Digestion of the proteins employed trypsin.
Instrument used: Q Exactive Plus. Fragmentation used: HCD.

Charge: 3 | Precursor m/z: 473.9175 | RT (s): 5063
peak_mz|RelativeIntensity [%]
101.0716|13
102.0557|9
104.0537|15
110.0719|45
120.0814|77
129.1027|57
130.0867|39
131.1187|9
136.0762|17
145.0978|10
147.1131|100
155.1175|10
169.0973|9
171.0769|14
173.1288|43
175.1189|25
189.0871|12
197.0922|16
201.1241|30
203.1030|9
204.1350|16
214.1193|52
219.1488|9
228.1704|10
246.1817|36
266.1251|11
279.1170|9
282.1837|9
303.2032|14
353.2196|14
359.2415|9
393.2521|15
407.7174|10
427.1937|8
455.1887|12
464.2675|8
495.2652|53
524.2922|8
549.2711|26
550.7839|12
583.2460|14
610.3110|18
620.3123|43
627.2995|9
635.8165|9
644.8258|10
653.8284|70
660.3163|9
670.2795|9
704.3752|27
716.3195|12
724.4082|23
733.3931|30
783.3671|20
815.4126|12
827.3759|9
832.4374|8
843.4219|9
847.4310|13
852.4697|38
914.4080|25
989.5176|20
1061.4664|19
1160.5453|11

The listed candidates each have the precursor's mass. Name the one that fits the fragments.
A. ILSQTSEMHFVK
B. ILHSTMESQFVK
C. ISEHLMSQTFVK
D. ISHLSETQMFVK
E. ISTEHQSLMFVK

E, i.e. ISTEHQSLMFVK. A count of matched b and y ions gives 4 for A, 4 for B, 6 for C, 7 for D and 12 for E.

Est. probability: 99%
Interpreted peaks: 147.1131 is y1 | 120.0814 is F immonium | 653.8284 is y11^2+ | 129.1027 is y1-H2O | 495.2652 is y8^2+ | 110.0719 is H immonium | 173.1288 is a2 | 130.0867 is y1-NH3 | 852.4697 is y7 | 246.1817 is y2 | 201.1241 is b2 | 724.4082 is y6 | 989.5176 is y8 | 783.3671 is b7 | 610.3110 is y10^2+ | 393.2521 is y3 | 104.0537 is M immonium | 171.0769 is int(ST-H2O) | 101.0716 is Q immonium | 455.1887 is int(STEH) | 550.7839 is y9-H2O^2+ | 189.0871 is int(ST) | 266.1251 is int(HQ) | 644.8258 is y11-H2O^2+ | 228.1704 is y2-H2O | 279.1170 is int(MF) | 102.0557 is E immonium | 524.2922 is y4